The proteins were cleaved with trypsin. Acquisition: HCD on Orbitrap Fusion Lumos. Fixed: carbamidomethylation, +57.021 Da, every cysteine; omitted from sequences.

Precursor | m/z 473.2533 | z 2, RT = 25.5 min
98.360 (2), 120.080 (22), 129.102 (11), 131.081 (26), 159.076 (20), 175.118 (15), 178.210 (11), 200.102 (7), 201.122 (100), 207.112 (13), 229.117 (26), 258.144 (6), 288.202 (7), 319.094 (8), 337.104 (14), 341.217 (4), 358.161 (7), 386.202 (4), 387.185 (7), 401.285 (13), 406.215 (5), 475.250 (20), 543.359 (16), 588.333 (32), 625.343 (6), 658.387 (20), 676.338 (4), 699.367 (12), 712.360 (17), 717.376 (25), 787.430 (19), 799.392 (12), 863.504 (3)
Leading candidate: SAEDAALLR (high, 99%)
Formula: C39H68N12O15 | Theoretical neutral mass: 944.4927 Da | Matched intensity: 26% | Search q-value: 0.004 | Observed mass: 944.492 Da
Fragment ions: 175.118: y1 | 288.202: y2 | 401.285: y3 | 543.359: y5 | 658.387: y6 | 787.430: y7 | 159.076: b2 | 131.081: a2
Looks chimeric with: DLELAQEK, charge 2, m/z 473.25; its peaks: 229.117: b2 | 358.161: b3 | 475.250: y4 | 588.333: y5 | 717.376: y6